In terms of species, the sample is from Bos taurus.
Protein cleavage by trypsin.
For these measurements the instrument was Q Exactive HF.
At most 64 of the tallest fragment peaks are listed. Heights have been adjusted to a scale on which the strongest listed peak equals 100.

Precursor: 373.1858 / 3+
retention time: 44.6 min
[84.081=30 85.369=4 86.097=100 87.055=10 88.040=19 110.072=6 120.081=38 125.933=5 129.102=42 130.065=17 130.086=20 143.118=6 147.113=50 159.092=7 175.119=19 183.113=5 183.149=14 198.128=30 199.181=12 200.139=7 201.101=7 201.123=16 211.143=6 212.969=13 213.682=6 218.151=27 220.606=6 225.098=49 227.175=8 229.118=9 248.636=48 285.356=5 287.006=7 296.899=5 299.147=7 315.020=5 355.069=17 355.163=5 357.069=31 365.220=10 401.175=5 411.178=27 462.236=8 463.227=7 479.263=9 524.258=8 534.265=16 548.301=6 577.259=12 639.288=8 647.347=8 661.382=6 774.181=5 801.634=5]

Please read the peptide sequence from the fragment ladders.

Neutral precursor mass: 1116.536 Da, from m/z 373.1858 at charge 3+.

We read the y series from the C-terminus, starting from water plus a proton (19.018):
y1 147.113: +128.095 = K
y2 218.151: +71.038 = A
y3 365.220: +147.069 = F
y4 479.263: +114.043 = N
Last y ion to whole peptide (MH+): 638.28 = a gap of unknown composition

b ladder from the N-terminus, baseline proton = 1.007:
b2 225.098: +224.091 = perhaps H + S (order unknown)
b3 411.178: +186.080 = W
b4 524.258: +113.080 = L/I
b5 639.288: +115.030 = D

From these steps alone: [224.091 Da]WLDNFAK. Read L as L or I.

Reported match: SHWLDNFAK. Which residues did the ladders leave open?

Gap 224.091 -> SH (224.091)
The peptide's calculated mass is 1116.535 Da.

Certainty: confident, 99%
Peak annotations:
ion	m/z
imm K-NH3	84.081
imm L/I	86.097
imm N	87.055
imm D	88.040
imm H	110.072
imm F	120.081
y1-H2O	129.102
y1-NH3	130.086
y1	147.113
imm W	159.092
y3²⁺	183.113
y2-H2O	200.139
y2-NH3	201.123
y2	218.151
b2	225.098
int. LD	229.118
y3	365.220
b3	411.178
y4-NH3	462.236
y4	479.263
b4	524.258
y5-NH3	577.259
b5	639.288